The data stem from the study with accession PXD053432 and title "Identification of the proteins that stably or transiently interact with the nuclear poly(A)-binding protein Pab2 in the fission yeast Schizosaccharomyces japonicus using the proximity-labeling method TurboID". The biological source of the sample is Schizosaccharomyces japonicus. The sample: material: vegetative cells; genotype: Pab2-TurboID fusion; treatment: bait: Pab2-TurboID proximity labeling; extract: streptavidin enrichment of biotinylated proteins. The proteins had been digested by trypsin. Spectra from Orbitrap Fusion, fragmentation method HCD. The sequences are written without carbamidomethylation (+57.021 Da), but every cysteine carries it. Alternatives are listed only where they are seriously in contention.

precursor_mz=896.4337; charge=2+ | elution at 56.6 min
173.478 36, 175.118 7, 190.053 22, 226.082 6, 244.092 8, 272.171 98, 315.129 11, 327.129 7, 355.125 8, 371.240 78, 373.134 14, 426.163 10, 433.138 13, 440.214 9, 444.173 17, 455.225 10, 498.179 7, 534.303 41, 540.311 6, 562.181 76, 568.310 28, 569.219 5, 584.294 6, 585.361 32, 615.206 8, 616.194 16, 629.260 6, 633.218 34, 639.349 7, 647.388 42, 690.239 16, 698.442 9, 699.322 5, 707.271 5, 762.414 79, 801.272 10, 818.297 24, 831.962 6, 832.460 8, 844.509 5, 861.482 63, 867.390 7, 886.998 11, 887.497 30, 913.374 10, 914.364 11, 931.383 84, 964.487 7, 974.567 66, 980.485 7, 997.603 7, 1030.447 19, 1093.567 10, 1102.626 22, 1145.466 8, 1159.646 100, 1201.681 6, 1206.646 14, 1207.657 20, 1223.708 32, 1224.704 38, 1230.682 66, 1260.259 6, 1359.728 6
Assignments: 175.118 is y1, 272.171 is y2, 371.240 is y3, 534.303 is y4, 647.388 is y5, 762.414 is y6, 861.482 is y7, 974.567 is y8, 1102.626 is y9, 1159.646 is y10, 1230.682 is y11, 1359.728 is y12, 190.053 is b1, 433.138 is b3, 562.181 is b4, 633.218 is b5, 690.239 is b6, 818.297 is b7, 931.383 is b8, 1030.447 is b9, 498.179 is b4-CH4SO, 569.219 is b5-CH4SO, 615.206 is b5-H2O, 616.194 is b5-NH3, 801.272 is b7-NH3, 913.374 is b8-H2O, 226.082 is internal EN-H2O, 244.092 is internal EN, 315.129 is internal NEA, 355.125 is internal ENE-H2O, 373.134 is internal ENE, 444.173 is internal ENEA
Best match: (ac)-M(ox)ENEAGQLVDLYVPR
Posterior probability: 99%
Competing matches: none
PTMs: acetylation on the N-terminus and oxidation on M1
Formula: C77H122N20O27S
Calculated monoisotopic mass: 1790.8509 Da
Explained intensity: 72%
Bonds covered: 13 of 14
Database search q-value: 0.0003
Source protein: 40S ribosomal protein S21 (rps21, B6K646)
Protein positions: 1-15
Observed mass: 1790.853 Da
Residues the ladder does not order: E2-N3
Likely also present: KPNDIPEWILPEVIK (2+), giving 455.225 is b4, 568.310 is b5, 585.361 is y5, 698.442 is y6, 980.485 is b8, 997.603 is y8, 1093.567 is b9, 1206.646 is b10, 1223.708 is y10